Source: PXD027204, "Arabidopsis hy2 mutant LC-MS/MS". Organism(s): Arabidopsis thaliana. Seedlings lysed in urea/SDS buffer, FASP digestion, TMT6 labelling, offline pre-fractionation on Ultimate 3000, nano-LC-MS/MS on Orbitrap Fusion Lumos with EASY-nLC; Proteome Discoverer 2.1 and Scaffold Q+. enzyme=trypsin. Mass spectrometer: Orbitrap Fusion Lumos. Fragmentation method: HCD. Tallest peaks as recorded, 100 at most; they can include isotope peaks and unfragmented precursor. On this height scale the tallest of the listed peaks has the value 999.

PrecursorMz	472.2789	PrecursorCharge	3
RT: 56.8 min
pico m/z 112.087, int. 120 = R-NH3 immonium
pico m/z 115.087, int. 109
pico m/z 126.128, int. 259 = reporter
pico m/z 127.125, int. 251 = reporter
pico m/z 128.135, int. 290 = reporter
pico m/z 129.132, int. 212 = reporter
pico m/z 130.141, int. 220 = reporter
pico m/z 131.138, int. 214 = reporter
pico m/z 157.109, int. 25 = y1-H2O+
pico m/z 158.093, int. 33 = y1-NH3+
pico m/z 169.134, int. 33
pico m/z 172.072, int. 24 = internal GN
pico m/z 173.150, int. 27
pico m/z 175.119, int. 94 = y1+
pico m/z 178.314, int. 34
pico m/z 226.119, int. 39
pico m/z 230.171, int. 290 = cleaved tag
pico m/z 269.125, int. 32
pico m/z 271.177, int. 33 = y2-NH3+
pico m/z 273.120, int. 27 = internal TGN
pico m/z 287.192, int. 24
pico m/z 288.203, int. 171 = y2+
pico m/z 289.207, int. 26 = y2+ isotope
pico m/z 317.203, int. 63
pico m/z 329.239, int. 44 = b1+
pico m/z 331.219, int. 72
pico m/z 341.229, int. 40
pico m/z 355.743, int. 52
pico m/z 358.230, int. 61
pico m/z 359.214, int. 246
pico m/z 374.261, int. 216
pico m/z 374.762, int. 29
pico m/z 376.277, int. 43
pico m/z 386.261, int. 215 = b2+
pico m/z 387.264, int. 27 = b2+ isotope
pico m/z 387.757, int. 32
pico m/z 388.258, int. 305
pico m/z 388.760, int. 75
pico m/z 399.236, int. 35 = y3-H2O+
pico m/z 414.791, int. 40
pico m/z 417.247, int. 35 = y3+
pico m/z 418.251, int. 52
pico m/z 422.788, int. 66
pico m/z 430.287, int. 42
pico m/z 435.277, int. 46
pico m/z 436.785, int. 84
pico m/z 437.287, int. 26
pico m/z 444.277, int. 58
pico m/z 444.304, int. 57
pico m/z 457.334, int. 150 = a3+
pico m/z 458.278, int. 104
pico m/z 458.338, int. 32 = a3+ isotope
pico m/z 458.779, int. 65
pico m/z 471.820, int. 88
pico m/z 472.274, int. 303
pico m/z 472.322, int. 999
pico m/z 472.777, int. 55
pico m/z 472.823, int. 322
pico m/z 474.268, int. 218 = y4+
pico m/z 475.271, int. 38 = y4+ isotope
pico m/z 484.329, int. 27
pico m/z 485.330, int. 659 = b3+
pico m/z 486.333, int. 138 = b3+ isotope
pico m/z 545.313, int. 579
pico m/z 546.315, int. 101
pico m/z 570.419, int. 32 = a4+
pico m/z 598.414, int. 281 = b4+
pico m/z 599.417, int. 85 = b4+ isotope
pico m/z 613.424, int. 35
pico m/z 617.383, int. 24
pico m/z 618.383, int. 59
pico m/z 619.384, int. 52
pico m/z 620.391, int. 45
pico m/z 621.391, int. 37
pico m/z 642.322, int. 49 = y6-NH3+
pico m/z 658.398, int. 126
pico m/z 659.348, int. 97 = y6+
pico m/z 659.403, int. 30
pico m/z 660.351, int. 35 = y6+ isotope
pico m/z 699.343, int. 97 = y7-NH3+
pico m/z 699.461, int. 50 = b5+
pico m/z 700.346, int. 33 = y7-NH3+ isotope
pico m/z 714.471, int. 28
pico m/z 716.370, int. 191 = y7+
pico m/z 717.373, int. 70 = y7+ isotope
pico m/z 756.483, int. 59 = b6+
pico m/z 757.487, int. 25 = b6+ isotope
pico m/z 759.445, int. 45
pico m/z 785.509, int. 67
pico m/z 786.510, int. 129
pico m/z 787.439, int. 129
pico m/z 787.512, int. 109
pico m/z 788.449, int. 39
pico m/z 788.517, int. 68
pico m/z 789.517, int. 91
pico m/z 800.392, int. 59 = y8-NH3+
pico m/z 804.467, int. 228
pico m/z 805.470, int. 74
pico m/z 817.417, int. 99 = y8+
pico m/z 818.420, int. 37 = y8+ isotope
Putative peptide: (tmt)-VGVLTGNAGEIR
Reliability: very high
Lower-ranked matches: none in contention
Modified residues: a TMT 6/10/11-plex tag on the N-terminus
Bond coverage: 10 of 11
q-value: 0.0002
Protein: Peroxidase 45 (PER45, Q96522)
Precursor neutral mass: 1413.815 Da